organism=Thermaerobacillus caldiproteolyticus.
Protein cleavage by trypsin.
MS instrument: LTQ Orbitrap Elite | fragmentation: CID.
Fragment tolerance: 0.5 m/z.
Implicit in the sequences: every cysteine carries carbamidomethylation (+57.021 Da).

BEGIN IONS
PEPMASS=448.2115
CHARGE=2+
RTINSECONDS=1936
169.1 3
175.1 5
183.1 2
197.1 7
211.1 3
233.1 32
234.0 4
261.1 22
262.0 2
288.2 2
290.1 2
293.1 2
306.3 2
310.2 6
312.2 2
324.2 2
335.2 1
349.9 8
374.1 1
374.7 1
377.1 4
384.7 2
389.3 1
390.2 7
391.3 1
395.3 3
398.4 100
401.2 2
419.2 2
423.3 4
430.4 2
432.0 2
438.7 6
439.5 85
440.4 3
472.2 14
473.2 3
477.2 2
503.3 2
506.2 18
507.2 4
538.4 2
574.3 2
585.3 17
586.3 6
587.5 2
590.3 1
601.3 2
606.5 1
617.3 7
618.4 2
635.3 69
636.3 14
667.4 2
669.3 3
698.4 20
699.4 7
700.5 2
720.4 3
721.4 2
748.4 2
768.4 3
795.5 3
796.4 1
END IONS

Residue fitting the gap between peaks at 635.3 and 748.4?
Observed 113.1, residue mass 113.1, matched to leucine or isoleucine (L/I).

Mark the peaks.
{"175.1": "y1", "290.1": "y2", "419.2": "y3", "506.2": "y4", "635.3": "y5", "748.4": "y6", "261.1": "b2", "390.2": "b3", "477.2": "b4", "617.3": "y5-H2O", "233.1": "a2", "439.5": "precursor-H2O++", "391.3": "b3 isotope", "507.2": "y4 isotope", "618.4": "y5-H2O isotope", "636.3": "y5 isotope"}

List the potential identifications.
FLESEDR [near certain, 99%]

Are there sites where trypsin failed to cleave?
None.